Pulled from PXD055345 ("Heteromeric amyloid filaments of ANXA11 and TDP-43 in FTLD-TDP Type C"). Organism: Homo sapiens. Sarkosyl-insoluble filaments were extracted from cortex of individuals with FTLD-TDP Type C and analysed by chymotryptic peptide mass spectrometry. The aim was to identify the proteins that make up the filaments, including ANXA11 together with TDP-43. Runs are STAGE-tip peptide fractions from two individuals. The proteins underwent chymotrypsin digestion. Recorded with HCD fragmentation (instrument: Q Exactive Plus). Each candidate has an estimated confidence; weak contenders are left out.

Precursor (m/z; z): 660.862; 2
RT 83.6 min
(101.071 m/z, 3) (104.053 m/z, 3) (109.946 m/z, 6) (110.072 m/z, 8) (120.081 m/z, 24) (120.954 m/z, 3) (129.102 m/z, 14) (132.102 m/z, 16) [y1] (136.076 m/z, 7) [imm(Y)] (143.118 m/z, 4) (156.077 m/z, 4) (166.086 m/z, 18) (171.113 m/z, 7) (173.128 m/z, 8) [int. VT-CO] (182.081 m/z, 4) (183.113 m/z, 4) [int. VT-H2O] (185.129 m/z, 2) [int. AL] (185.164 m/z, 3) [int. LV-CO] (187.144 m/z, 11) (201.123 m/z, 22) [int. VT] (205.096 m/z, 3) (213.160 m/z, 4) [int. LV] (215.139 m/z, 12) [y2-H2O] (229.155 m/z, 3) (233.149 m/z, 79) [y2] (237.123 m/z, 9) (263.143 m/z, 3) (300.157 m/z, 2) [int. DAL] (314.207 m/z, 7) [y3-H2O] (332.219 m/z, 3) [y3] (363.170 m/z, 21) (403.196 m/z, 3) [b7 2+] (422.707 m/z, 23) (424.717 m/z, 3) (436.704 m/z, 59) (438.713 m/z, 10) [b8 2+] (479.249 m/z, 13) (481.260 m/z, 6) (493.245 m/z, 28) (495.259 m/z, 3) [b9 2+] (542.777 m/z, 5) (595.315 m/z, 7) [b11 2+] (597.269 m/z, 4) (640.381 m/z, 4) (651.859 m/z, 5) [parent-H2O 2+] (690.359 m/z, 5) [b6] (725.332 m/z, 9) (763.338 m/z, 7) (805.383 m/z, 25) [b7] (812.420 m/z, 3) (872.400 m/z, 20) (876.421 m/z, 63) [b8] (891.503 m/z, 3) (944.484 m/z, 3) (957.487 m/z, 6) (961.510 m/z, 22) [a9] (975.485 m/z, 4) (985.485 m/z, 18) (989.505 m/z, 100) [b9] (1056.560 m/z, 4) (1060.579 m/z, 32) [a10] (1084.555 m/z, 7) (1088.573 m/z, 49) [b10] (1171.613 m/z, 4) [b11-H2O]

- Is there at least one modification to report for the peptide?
  No reportable modification.

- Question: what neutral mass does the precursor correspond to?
  Evaluating 2 × (m/z − 1.00728) gives 1319.709 Da.

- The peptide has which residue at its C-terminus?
  Leucine or isoleucine, written L/I.

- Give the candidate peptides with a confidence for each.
  1) IYRGAEDALVTL (firm, 99%)

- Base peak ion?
  Identity of m/z 989.505: b9 - the first 9 residues (IYRGAEDAL), charge 1+.

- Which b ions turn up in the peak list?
  b6, b7, b8, b9, b10 and b11.